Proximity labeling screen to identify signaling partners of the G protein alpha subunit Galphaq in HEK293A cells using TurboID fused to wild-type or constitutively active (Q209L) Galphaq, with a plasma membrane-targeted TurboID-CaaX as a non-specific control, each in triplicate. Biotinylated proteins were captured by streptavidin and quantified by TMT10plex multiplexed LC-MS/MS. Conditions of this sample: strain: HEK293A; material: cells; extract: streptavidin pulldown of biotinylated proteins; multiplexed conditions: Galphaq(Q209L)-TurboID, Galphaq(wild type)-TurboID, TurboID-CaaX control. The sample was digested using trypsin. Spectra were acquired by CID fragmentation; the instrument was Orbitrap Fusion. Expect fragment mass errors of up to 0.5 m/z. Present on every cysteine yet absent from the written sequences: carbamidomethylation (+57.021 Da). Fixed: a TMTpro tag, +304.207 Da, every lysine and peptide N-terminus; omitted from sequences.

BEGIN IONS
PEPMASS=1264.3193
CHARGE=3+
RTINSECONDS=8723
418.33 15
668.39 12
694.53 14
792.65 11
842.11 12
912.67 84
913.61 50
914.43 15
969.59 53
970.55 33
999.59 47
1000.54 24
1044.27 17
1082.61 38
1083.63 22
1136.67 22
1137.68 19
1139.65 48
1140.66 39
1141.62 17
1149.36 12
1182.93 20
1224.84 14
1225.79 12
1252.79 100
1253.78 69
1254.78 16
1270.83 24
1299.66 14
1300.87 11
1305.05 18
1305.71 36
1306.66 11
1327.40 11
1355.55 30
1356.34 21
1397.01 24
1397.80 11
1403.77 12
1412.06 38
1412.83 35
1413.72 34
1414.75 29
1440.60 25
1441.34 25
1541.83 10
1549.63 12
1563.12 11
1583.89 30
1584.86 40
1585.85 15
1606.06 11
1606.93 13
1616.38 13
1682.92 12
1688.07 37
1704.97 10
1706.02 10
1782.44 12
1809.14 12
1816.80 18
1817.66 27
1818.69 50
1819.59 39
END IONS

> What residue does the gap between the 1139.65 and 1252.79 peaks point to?
The spacing comes out at 113.14. That corresponds to leucine or isoleucine (L/I), residue mass 113.08.

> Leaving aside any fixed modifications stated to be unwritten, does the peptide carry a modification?
No reportable modification.

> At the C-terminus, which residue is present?
It is lysine (K).

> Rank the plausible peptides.
IYLCDIGIPQQVFQEVGINYHSPFGCK
Probability: 0.99
Alternatives: n/a

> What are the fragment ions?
{"1252.79": "b8", "912.67": "y5", "1253.78": "b8 iso1", "969.59": "b5", "913.61": "y5 iso1", "1139.65": "b7", "999.59": "y6", "1140.66": "b7 iso1", "1412.06": "y22++", "1082.61": "b6", "1413.72": "y9", "1583.89": "y11", "1355.55": "y21++", "1414.75": "y9 iso1", "1440.60": "b22++", "1000.54": "y6 iso1", "1397.01": "b21++", "1136.67": "y7", "1083.63": "b6 iso1", "1137.68": "y7 iso1", "1044.27": "y15++", "418.33": "b1", "694.53": "b3", "1299.66": "y8", "842.11": "y12++", "1549.63": "y24++", "1682.92": "y12", "668.39": "y3", "1606.06": "y25++ or b11", "792.65": "y11++", "1704.97": "b12", "1706.02": "b12 iso1"}